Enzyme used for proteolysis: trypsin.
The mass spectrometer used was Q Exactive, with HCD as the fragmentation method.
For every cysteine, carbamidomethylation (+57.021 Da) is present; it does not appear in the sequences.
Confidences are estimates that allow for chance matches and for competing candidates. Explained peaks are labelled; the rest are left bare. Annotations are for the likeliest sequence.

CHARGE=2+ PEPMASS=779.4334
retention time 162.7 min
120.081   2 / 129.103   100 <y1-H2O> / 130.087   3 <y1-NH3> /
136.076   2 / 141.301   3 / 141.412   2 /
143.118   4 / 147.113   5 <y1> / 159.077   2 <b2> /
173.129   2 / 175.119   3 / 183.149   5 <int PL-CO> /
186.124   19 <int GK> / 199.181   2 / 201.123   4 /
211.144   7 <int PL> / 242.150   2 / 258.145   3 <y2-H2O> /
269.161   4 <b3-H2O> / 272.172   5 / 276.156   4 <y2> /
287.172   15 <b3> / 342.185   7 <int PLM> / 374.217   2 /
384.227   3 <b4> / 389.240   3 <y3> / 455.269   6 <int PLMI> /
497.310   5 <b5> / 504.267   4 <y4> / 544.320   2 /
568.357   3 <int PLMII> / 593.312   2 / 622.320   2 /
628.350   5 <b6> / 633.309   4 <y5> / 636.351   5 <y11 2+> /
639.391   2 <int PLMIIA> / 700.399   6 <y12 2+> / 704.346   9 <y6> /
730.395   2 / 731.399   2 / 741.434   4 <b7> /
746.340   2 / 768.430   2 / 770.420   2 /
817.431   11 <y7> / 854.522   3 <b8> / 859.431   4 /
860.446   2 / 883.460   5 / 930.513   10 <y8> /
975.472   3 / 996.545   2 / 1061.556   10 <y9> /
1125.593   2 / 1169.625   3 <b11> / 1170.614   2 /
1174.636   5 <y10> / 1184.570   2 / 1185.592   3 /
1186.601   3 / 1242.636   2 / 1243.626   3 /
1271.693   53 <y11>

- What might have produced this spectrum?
  TGKPLMIIAEDIEK
Confidence: confident